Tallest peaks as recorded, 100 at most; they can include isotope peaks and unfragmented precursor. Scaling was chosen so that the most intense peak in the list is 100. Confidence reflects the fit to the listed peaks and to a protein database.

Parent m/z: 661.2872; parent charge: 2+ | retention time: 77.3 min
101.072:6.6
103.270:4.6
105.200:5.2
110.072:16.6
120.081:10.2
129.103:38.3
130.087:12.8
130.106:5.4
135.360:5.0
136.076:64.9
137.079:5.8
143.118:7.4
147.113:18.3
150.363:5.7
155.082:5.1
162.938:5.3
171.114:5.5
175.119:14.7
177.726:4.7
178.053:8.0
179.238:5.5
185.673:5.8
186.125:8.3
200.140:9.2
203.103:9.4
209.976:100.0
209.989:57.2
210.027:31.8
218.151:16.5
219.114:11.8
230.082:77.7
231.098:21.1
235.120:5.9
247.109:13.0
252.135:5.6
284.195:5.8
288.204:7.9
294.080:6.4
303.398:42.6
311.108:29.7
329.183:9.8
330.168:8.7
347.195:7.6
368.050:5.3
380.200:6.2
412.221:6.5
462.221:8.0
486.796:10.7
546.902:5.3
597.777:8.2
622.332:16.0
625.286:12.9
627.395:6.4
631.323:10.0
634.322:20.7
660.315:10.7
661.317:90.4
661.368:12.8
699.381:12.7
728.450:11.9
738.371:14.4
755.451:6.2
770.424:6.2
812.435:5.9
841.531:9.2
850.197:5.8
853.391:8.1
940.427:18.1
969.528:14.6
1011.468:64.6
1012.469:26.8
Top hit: YM(ox)ASDLYDEAK (near certain, 99%)
Elemental formula: C57H84N12O22S; Explained intensity: 33%; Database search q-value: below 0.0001; From protein: MICOS complex subunit (Mic26-27, Q9VEY5); Species: Drosophila melanogaster; Residues the ladder does not order: Y1-M2
Fragment assignments: 147.113 [y1 +K]; 218.151 [y2 +A]; 347.195 [y3 +E]; 462.221 [y4 +D]; 625.286 [y5 +Y]; 738.371 [y6 +L]; 853.391 [y7 +D]; 940.427 [y8 +S]; 1011.468 [y9 +A]; 311.108 [b2 +YM(ox)]; 129.103 [y1-H2O]; 130.087 [y1-NH3]; 200.140 [y2-H2O]; 329.183 [y3-H2O]; 330.168 [y3-NH3]; 247.109 [b2-CH4SO]; 136.076 [immonium Y]; 130.106 [y1-H2O 13C]; 137.079 [immonium Y 13C]; 1012.469 [y9 13C]

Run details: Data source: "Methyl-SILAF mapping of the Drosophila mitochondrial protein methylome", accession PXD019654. The sample was obtained from Drosophila melanogaster. Proteins were digested with trypsin. Fragment ions were generated by HCD.